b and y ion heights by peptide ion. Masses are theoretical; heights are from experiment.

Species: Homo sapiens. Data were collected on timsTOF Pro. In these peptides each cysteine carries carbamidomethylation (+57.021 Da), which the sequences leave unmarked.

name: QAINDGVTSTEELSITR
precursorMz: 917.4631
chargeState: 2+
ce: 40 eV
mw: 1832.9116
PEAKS
m/z:276.167; y:639; label:y2
m/z:313.187; y:823; label:b3
m/z:389.251; y:312; label:y3
m/z:427.230; y:88; label:b4
m/z:476.283; y:999; label:y4
m/z:542.257; y:536; label:b5
m/z:589.367; y:168; label:y5
m/z:599.278; y:431; label:b6
m/z:698.347; y:727; label:b7
m/z:718.409; y:807; label:y6
m/z:799.394; y:288; label:b8
m/z:847.452; y:168; label:y7
m/z:948.500; y:895; label:y8
m/z:987.474; y:320; label:b10
m/z:1035.532; y:264; label:y9
m/z:1116.517; y:272; label:b11
m/z:1136.579; y:591; label:y10
m/z:1235.648; y:112; label:y11
m/z:1292.669; y:248; label:y12
m/z:1358.643; y:192; label:b13
m/z:1407.696; y:352; label:y13
m/z:1445.675; y:176; label:b14
m/z:1521.739; y:168; label:y14
m/z:1634.823; y:200; label:y15
m/z:1659.807; y:80; label:b16

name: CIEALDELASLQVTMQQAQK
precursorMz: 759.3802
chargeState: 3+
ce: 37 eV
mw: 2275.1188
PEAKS
m/z:274.122; y:122; label:b2
m/z:275.171; y:189; label:y2
m/z:346.208; y:443; label:y3
m/z:367.187; y:358; label:y6++
m/z:403.165; y:261; label:b3
m/z:467.245; y:63; label:y8++
m/z:474.202; y:251; label:b4
m/z:474.267; y:336; label:y4
m/z:531.274; y:145; label:y9++
m/z:587.286; y:170; label:b5
m/z:587.816; y:239; label:y10++
m/z:602.326; y:308; label:y5
m/z:631.332; y:210; label:y11++
m/z:702.313; y:305; label:b6
m/z:723.393; y:170; label:y13++
m/z:733.366; y:63; label:y6
m/z:831.355; y:465; label:b7
m/z:834.414; y:999; label:y7
m/z:933.482; y:424; label:y8
m/z:944.439; y:226; label:b8
m/z:1015.477; y:126; label:b9
m/z:1061.541; y:223; label:y9
m/z:1102.509; y:292; label:b10
m/z:1174.625; y:207; label:y10
m/z:1261.657; y:72; label:y11
m/z:1332.694; y:79; label:y12
m/z:1343.651; y:132; label:b12

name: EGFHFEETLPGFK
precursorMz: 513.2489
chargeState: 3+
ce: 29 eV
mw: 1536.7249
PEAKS
m/z:294.181; y:382; label:y2
m/z:351.203; y:288; label:y3
m/z:448.255; y:999; label:y4
m/z:471.199; y:429; label:b4
m/z:489.204; y:147; label:b8++
m/z:561.340; y:476; label:y5
m/z:602.803; y:288; label:y10++
m/z:618.267; y:170; label:b5
m/z:704.848; y:194; label:y12++
m/z:747.310; y:176; label:b6
m/z:791.430; y:311; label:y7
m/z:876.352; y:394; label:b7
m/z:977.400; y:65; label:b8
m/z:1067.541; y:306; label:y9

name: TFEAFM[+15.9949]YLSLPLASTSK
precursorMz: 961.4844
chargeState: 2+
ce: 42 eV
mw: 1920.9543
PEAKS
m/z:249.123; y:328; label:b2
m/z:335.193; y:146; label:y3
m/z:378.166; y:874; label:b3
m/z:422.225; y:416; label:y4
m/z:449.203; y:911; label:b4
m/z:493.262; y:125; label:y5
m/z:596.271; y:255; label:b5
m/z:606.346; y:52; label:y6
m/z:703.398; y:999; label:y7
m/z:743.307; y:224; label:b6
m/z:816.483; y:765; label:y8
m/z:903.515; y:864; label:y9
m/z:906.370; y:291; label:b7
m/z:1016.599; y:302; label:y10
m/z:1019.454; y:182; label:b8
m/z:1106.486; y:125; label:b9
m/z:1179.662; y:343; label:y11
m/z:1326.697; y:73; label:y12
m/z:1429.707; y:57; label:b12
m/z:1473.766; y:343; label:y13
m/z:1673.845; y:114; label:y15